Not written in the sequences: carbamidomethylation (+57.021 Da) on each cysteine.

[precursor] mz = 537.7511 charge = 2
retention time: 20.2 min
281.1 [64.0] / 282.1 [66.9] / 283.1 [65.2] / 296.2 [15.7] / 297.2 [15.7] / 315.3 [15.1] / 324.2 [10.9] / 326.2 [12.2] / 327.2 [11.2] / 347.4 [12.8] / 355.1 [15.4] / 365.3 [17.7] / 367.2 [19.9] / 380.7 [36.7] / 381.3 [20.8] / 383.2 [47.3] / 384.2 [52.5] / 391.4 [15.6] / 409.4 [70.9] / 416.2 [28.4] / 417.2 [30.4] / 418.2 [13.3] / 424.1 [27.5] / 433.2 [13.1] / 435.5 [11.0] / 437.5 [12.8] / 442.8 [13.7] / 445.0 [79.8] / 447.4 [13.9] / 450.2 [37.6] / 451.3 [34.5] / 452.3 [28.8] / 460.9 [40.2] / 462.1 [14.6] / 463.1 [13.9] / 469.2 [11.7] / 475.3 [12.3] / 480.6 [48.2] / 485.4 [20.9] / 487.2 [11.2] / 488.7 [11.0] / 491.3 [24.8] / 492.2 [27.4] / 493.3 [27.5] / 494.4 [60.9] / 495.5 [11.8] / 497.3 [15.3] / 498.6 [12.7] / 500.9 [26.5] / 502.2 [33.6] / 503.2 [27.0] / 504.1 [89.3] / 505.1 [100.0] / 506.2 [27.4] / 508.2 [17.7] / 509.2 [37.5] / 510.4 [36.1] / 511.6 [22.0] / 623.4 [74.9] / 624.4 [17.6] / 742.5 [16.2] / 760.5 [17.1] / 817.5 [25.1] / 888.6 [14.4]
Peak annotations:
mz,ion
445.0,y8++
623.4,y5+
409.4,y7++
494.4,y4+
480.6,y9++
380.7,y6++
817.5,y7+
624.4,y5+ M+1
760.5,y6+
297.2,b4-H2O+
315.3,b4+
888.6,y8+
347.4,y3+
495.5,y4+ M+1
Rank 1: DAAGHEFATR, probability 99%
Modified residues: none
Elemental formula: C45H67N15O16
Calculated mass: 1073.4890 Da
Mass error: -1.3 ppm
Backbone bonds with an ion: 7 of 9
Protein: 40S ribosomal protein S4 (rpS4-3, O62594)
Measured neutral mass: 1073.488 Da

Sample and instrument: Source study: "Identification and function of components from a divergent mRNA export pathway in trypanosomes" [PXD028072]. The biological source of the sample is Trypanosoma cruzi Dm28c. Recorded for this sample: strain: Dm28c; treatment: pull-down bait TceIF4AIII. Digestion enzyme: trypsin. The instrument in this experiment was LTQ Orbitrap XL ETD. Fragment m/z values are accurate only to about 0.5.